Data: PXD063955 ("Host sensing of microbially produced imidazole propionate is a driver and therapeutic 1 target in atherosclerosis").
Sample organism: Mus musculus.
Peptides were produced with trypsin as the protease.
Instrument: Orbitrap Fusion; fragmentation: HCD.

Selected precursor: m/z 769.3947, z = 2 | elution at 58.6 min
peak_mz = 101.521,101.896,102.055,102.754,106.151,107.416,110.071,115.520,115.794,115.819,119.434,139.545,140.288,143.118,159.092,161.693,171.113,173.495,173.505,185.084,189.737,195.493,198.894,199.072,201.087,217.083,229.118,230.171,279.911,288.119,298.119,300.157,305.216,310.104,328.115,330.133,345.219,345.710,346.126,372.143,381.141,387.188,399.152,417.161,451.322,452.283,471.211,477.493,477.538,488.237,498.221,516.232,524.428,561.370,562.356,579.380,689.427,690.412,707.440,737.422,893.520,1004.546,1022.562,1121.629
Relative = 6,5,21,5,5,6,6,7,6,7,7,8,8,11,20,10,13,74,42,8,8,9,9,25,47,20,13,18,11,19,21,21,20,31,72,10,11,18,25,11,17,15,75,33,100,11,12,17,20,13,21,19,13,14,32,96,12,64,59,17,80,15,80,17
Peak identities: y1 +K(tmtpro) = 451.322 | y2 +Q = 579.380 | y3 +Q = 707.440 | y4 +W = 893.520 | y5 +E = 1022.562 | y6 +V = 1121.629 | b2 +ES = 217.083 | b3 +E = 346.126 | b4 +A = 417.161 | b5 +V = 516.232 | y2-H2O = 561.370 | y2-NH3 = 562.356 | y3-H2O = 689.427 | y3-NH3 = 690.412 | y5-H2O = 1004.546 | b2-H2O = 199.072 | b3-H2O = 328.115 | b4-H2O = 399.152 | b5-H2O = 498.221 | a1 = 102.055 | a5 = 488.237 | int(AV-CO) = 143.118 | int(AV) = 171.113 | int(EA) = 201.087 | int(VE) = 229.118 | int(SEA) = 288.119 | int(EAV) = 300.157 | int(SEAV) = 387.188 | Imm-W = 159.092 | whole tag = 305.216
Candidate: ESEAVEWQQK(tmtpro) (confidence 99%)
Modified residues: a TMTpro tag on K10
Formula: C61[13C]7H105N15[15N]2O23
Error: +0.2 ppm
Protein match: Moesin (Msn, P26041)
Location: 439-448
Organism: Mus musculus
Residues whose order the peaks leave open: E1-S2